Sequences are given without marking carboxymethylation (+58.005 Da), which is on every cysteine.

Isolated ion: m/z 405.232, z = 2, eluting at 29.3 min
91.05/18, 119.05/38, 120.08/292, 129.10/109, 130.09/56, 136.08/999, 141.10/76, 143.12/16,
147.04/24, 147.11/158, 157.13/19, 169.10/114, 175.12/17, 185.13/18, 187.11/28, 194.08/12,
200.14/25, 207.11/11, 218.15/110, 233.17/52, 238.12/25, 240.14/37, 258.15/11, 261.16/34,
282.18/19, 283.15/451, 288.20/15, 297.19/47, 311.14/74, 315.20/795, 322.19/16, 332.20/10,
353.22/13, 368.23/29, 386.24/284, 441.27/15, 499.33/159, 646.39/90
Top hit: YFIAPAK
Certainty: high
Modifications: none | Chemical formula: C41H60N8O9 | Observed mass: 808.449 Da | Residues whose order the peaks leave open: none
Assigned peaks: 147.11 = y1, 218.15 = y2, 315.20 = y3, 386.24 = y4, 499.33 = y5, 646.39 = y6, 311.14 = b2, 129.10 = y1-H2O, 130.09 = y1-NH3, 200.14 = y2-H2O, 297.19 = y3-H2O, 368.23 = y4-H2O, 283.15 = a2, 141.10 = AP-CO internal, 157.13 = IA-CO internal, 169.10 = AP internal, 185.13 = IA internal, 233.17 = FI-CO internal, 240.14 = APA internal, 261.16 = FI internal, 282.18 = IAP internal, 332.20 = FIA internal, 353.22 = IAPA internal, 120.08 = Imm-F, 136.08 = Imm-Y

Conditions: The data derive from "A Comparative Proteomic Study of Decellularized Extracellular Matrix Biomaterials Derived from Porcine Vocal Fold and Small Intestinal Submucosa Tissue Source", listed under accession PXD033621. Sample from Sus scrofa. Experimental condition: material: vocal fold; treatment: decellularized. Peptides were generated by digestion with trypsin. The instrument used was Orbitrap Fusion.